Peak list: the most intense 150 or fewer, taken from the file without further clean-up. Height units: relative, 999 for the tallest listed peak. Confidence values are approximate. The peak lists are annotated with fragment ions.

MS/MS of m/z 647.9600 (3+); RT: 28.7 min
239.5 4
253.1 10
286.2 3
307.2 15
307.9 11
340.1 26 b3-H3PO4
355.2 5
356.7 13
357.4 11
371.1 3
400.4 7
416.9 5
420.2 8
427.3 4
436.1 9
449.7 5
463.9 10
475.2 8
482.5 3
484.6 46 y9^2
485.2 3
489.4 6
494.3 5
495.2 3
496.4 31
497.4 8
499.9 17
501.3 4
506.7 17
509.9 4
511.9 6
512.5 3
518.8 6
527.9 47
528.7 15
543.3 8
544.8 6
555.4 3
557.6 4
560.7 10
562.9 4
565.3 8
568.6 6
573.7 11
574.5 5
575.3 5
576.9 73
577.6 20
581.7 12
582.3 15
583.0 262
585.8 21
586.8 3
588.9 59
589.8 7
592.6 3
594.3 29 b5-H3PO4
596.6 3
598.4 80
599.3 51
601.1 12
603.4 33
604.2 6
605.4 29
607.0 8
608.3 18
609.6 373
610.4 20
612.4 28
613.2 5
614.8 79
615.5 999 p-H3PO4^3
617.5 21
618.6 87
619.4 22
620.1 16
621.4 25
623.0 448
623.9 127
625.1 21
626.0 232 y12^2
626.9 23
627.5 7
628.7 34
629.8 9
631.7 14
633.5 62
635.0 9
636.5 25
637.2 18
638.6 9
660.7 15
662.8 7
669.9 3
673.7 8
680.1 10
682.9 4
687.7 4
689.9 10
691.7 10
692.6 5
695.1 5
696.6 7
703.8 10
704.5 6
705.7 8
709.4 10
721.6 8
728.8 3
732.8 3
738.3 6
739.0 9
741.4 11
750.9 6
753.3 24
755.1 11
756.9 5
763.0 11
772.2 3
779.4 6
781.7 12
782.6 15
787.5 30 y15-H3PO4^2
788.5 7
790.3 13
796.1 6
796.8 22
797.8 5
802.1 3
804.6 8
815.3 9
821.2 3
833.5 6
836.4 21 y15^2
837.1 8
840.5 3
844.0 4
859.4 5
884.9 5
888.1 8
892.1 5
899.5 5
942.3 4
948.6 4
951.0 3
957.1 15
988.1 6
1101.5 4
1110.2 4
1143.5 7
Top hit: RNS(ph)SS(ph)PVSPASVPGQRR
Chance of being right: 0.55
Alternative assignments: RNSS(ph)S(ph)PVSPASVPGQRR 0.35
Localization is not certain.
Source protein: Probable E3 ubiquitin-protein ligase IRF2BPL (Irf2bpl, Q8K3X4); Location: 634-650

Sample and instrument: The specimen is from Mus musculus. Experimental condition: run type: fraction series; material: testis; extract: phosphopeptides, SCX-IMAC enrichment; fraction: 12. Protease for the digest: trypsin. For these measurements the instrument was LTQ Orbitrap and fragmentation was done by CID. MS2 resolution: low (0.5 m/z tolerance).